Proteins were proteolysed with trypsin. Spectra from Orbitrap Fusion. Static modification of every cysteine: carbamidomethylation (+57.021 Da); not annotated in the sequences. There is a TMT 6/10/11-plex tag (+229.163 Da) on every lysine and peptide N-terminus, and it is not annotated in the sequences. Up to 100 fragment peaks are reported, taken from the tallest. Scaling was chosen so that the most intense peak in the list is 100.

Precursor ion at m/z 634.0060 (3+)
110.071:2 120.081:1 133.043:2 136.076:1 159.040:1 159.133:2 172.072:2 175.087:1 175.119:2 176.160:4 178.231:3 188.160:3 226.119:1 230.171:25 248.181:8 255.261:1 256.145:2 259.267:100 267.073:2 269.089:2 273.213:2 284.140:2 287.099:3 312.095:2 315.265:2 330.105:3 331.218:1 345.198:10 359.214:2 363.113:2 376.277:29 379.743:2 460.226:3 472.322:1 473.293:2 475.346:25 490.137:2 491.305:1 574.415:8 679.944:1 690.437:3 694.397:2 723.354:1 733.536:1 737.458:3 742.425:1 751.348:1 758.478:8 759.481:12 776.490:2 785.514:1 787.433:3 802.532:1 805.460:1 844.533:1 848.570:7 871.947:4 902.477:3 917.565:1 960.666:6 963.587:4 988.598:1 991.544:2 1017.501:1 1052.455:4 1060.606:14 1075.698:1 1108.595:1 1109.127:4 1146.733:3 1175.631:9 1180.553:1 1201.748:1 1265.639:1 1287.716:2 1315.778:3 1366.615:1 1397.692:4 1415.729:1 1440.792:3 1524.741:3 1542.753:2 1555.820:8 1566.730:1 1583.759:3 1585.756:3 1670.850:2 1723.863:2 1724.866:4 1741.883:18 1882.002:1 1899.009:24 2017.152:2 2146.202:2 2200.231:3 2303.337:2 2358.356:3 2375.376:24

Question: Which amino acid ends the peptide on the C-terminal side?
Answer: K, that is, lysine.

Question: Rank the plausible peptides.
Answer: N(deam)DQYWDKDK (almost certain)

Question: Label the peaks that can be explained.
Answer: 136.076: immonium Y, 230.171: cleaved tag, 345.198: b1+, 376.277: y1+, 460.226: b2+, 473.293: y2-H2O+, 491.305: y2+, 723.354: a4+, 751.348: b4+, 848.570: y3+, 963.587: y4+, 1052.455: b6+, 1440.792: y7+, 1524.741: b8+, 1555.820: y8+

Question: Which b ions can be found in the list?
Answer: b1, b2, b4, b6 and b8.

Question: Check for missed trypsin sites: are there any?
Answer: 1 (after K7).